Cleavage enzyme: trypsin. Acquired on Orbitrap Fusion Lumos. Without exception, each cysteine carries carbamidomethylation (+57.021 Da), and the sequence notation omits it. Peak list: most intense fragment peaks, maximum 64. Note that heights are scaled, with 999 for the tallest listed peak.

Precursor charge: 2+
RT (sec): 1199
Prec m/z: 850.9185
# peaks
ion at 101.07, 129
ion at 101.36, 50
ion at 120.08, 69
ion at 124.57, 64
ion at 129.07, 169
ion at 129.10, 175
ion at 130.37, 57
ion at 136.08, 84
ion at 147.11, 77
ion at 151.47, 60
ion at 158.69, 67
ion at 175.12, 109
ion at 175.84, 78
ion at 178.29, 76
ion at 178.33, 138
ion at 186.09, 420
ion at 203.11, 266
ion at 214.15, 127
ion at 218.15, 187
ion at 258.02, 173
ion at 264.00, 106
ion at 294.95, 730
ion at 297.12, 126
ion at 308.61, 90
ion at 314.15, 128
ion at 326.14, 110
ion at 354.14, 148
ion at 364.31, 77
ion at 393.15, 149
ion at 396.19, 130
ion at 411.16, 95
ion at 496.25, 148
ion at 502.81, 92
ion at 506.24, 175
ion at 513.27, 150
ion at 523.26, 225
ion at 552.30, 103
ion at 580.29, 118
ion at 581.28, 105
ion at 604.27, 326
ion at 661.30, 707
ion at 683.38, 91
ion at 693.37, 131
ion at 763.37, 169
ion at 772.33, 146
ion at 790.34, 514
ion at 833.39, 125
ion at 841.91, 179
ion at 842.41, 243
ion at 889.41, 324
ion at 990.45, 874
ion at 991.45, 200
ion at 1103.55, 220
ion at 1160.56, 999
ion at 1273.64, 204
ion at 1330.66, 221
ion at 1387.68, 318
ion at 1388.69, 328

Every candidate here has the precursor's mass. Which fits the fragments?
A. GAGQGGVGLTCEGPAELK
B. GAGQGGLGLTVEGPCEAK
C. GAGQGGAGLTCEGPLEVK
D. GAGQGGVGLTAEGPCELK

Candidate B: GAGQGGLGLTVEGPCEAK. Ion types: b and y; matched: 7 for A, 15 for B, 7 for C and 7 for D.

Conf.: 0.99
Matched peaks:
| m/z | ion |
|---|---|
| 101.07 | a2 |
| 129.07 | b2 |
| 129.10 | y1-H2O |
| 147.11 | y1 |
| 186.09 | b3 |
| 218.15 | y2 |
| 297.12 | b4-NH3 |
| 314.15 | b4 |
| 354.14 | b5-NH3 |
| 411.16 | b6-NH3 |
| 523.26 | b7-H2O |
| 580.29 | b8-H2O |
| 604.27 | y5 |
| 661.30 | y6 |
| 693.37 | b9-H2O |
| 772.33 | y7-H2O |
| 790.34 | y7 |
| 841.91 | p-H2O++ |
| 842.41 | p-NH3++ |
| 889.41 | y8 |
| 990.45 | y9 |
| 1103.55 | y10 |
| 1160.56 | y11 |
| 1273.64 | y12 |
| 1330.66 | y13 |
| 1387.68 | y14 |
| 1388.69 | y14 13C |